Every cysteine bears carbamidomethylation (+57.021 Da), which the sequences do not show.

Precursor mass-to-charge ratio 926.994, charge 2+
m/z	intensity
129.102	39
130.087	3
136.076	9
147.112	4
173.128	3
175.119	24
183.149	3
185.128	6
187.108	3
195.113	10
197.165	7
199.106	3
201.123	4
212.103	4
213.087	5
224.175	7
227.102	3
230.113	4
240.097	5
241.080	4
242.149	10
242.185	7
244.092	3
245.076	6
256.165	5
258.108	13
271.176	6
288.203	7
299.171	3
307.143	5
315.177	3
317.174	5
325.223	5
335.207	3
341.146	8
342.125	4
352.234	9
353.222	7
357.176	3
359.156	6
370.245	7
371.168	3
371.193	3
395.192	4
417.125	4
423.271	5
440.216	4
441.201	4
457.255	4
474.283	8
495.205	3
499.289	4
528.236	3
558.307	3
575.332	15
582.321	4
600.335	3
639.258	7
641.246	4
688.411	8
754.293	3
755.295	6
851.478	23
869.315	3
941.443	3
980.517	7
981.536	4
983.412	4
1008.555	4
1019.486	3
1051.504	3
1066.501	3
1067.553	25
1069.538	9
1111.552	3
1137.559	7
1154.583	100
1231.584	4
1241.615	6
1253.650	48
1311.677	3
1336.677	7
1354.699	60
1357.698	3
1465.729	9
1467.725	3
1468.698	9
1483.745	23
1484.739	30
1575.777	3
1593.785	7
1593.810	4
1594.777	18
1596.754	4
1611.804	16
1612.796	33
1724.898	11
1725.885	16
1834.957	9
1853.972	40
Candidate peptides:
* KLQETVSSEYITWLR, probability 99%
Mods: none
Chemical formula: C84H133N21O26
Bonds covered: 14 of 14
Stretches of unproven order: none
Peak labels:
  175.119 y1
  288.203 y2
  474.283 y3
  575.332 y4
  688.411 y5
  851.478 y6
  980.517 y7
  1067.553 y8
  1154.583 y9
  1253.650 y10
  1354.699 y11
  1483.745 y12
  1611.804 y13
  1724.898 y14
  242.185 b2
  370.245 b3
  499.289 b4
  600.335 b5
  271.176 y2-17
  457.255 y3-17
  558.307 y4-17
  1137.559 y9-17
  1465.729 y12-18
  1593.785 y13-18
  1594.777 y13-17
  224.175 b2-18
  352.234 b3-18
  353.222 b3-17
  582.321 b5-18
  173.128 int TV-28
  187.108 int VS
  201.123 int TV
  230.113 int QE-28
  240.097 int QE-18
  242.149 int LQ
  258.108 int QE
  341.146 int QET-18
  359.156 int QET
  371.193 int LQE
  136.076 Y immonium
  1484.739 y12+i

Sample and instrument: Taxon: Schistosoma mansoni. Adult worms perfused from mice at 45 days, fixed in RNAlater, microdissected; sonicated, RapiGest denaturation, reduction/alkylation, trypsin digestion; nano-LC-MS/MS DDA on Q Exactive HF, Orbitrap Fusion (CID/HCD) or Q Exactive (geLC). Recorded for this sample: material: male head; time: adult, 45 days after mouse infection; sex: male. Peptides were produced with trypsin as the protease.